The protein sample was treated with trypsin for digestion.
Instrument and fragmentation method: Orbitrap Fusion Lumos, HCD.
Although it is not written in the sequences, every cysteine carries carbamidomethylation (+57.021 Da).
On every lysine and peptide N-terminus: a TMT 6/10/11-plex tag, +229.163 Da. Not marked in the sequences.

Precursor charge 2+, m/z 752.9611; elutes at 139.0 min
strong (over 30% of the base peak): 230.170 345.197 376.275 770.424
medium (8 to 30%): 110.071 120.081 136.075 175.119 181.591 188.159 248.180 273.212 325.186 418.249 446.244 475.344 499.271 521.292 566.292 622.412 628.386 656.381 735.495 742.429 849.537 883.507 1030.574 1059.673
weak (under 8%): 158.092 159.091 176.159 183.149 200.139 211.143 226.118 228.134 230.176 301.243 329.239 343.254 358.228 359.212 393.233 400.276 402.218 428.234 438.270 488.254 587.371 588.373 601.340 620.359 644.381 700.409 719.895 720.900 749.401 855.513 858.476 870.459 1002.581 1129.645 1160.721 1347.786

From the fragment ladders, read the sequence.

The precursor ion (m/z 752.9611, charge 2+) has a neutral mass of 1503.908 Da.

y ions, from the C-terminus, starting at water plus a proton (19.018):
y1 376.275: +357.257 = K(+229.16)
y2 475.344: +99.069 = V
y3 622.412: +147.068 = F
y4 735.495: +113.083 = L/I
y5 849.537: +114.042 = N
y7 1059.673: +210.136 = maybe L/I + P; order not shown
y8 1160.721: +101.048 = T
Between the last y ion and the whole peptide (MH+): 344.19 = D with the terminal +229.16

b series, read from the N-terminus, beginning at a proton (1.007):
b1 345.197: +344.190 = D with the terminal +229.16
b2 446.244: +101.047 = T
b4 656.381: +210.137 = maybe L/I + P; order not shown
b5 770.424: +114.043 = N
b6 883.507: +113.083 = L/I
b7 1030.574: +147.067 = F
b8 1129.645: +99.071 = V
Difference between MH+ less water and the last b ion: 357.26 = K(+229.16)

These singly charged ions give only part of the sequence: DT[210.137]NLFVK. I and L are not distinguished.

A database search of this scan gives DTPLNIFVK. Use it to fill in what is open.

210.137: PL, 210.137 by calculation
Peptide mass: 1503.907 Da (calculated).

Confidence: firm, 99%
Peak labels:
- cleaved tag, 230.170
- y1, 376.275
- b5, 770.424
- b1, 345.197
- y3, 622.412
- b2, 446.244
- a2, 418.249
- y2, 475.344
- b6, 883.507
- int. PLN, 325.186
- immonium F, 120.081
- y7, 1059.673
- a5, 742.429
- b7, 1030.574
- b4, 656.381
- y4, 735.495
- y5, 849.537
- a4, 628.386
- a6, 855.513
- int. PL-CO, 183.149
- int. LN-CO, 200.139
- a7, 1002.581
- int. LN, 228.134
- int. PLNI, 438.270
- b2-H2O, 428.234
- int. PL, 211.143
- b8, 1129.645
- y8, 1160.721